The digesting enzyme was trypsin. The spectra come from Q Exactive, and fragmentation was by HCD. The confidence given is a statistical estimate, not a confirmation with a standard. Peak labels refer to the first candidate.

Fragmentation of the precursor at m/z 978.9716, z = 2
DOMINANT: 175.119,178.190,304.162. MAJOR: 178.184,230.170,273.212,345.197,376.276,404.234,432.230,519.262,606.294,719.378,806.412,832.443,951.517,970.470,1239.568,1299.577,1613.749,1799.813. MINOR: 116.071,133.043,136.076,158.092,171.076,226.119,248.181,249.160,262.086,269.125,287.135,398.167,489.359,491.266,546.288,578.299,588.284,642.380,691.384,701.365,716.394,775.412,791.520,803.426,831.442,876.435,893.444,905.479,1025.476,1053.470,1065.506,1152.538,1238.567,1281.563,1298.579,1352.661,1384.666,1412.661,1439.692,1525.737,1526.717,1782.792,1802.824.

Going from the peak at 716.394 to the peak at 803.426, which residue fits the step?
With a residue mass of 87.032, serine (S) matches the gap of 87.032.

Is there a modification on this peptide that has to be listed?
Yes - a TMT 6/10/11-plex tag on the N-terminus and carbamidomethylation on C8.

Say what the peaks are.
- y1, 175.119
- y2, 304.162
- y4, 546.288
- y6, 716.394
- y7, 803.426
- y11, 1238.567
- b1, 345.197
- b2, 432.230
- b3, 519.262
- b4, 606.294
- b5, 719.378
- b6, 806.412
- b7, 893.444
- b8, 1053.470
- b11, 1298.579
- y1-NH3, 158.092
- y2-NH3, 287.135
- b4-H2O, 588.284
- b5-H2O, 701.365
- a2, 404.234
- a3, 491.266
- a4, 578.299
- a5, 691.384
- a8, 1025.476
- parent-NH3(2+), 970.470
- int(C(cam)T), 262.086
- imm(C(cam)), 133.043
- intact tag, 230.170
- b11+i, 1299.577

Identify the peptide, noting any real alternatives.
(tmt)-DSSSLSSC(cam)TSGILEER 99%

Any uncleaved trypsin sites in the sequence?
Missed sites: 0.

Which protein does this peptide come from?
Cdc42 effector protein 4 (CDC42EP4, Q9H3Q1), residues 306 to 321.